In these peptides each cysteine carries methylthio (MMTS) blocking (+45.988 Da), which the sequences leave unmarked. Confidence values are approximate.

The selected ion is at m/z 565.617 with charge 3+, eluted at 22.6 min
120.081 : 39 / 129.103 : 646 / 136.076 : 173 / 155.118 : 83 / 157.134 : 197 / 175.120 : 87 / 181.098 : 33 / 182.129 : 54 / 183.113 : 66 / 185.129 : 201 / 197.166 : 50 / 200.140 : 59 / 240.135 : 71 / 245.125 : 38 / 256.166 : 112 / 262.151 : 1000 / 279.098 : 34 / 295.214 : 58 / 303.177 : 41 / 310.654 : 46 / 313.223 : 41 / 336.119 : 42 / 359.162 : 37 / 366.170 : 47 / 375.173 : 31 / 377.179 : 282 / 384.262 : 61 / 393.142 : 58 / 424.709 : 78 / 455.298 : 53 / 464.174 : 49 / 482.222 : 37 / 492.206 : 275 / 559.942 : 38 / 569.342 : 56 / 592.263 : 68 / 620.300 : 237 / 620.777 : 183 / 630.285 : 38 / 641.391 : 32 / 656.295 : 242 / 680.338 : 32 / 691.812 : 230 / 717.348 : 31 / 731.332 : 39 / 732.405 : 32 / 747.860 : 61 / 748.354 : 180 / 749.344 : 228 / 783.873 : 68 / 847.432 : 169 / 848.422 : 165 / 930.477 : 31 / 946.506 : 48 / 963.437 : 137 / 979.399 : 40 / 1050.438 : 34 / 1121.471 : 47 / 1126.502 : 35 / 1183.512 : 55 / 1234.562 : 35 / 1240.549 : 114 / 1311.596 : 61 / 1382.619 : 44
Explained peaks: 136.076 immonium Y, 157.134 int(AL-CO), 175.120 y1, 182.129 b2-H2O, 183.113 b2-NH3, 185.129 int(AL), 200.140 b2, 245.125 y2-NH3, 256.166 int(ALA), 262.151 y2, 279.098 int(YD), 295.214 b3-H2O, 310.654 y5²⁺, 313.223 b3, 336.119 int(GYD), 359.162 y3-H2O, 366.170 y6-H2O²⁺, 375.173 y6²⁺, 377.179 y3, 384.262 b4, 393.142 int(GGYD), 424.709 y7²⁺, 455.298 b5, 482.222 y8²⁺, 492.206 y4, 559.942 precursor-NH3³⁺, 569.342 b7, 592.263 y10²⁺, 620.300 y5, 620.777 y11²⁺, 656.295 y12²⁺, 691.812 y13²⁺, 717.348 b14²⁺, 731.332 y6-H2O, 732.405 b8, 748.354 y14²⁺, 749.344 y6, 783.873 y15²⁺, 847.432 b9, 848.422 y7, 946.506 b10, 963.437 y8, 1126.502 y9, 1183.512 y10, 1240.549 y11, 1311.596 y12, 1382.619 y13
Peptide call: KALAAGGYDVEKN[Deamidated]N[Deamidated]SR
Confidence: very high
Not ruled out: none found
PTMs: deamidation on N13 and deamidation on N14
Share of listed intensity explained: 81%
Bonds covered: 15 of 15
Observed mass: 1693.829 Da
Residues the ladder does not order: none

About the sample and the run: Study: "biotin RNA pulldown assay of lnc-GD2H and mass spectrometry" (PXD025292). organism=Mus musculus. Biotinylated lnc-GD2H RNA pulldown from C2C12 protein extract with streptavidin magnetic beads; SDS-PAGE, Coomassie-stained differential band excised, in-gel digestion; LC-MS/MS on Q Exactive; UniProt search. Experimental condition: strain: C2C12; material: myoblast cell protein extract; treatment: biotinylated lnc-GD2H RNA pulldown; extract: streptavidin RNA pulldown, excised gel band. Peptides were produced with trypsin as the protease. The mass spectrometer used for acquisition was Q Exactive.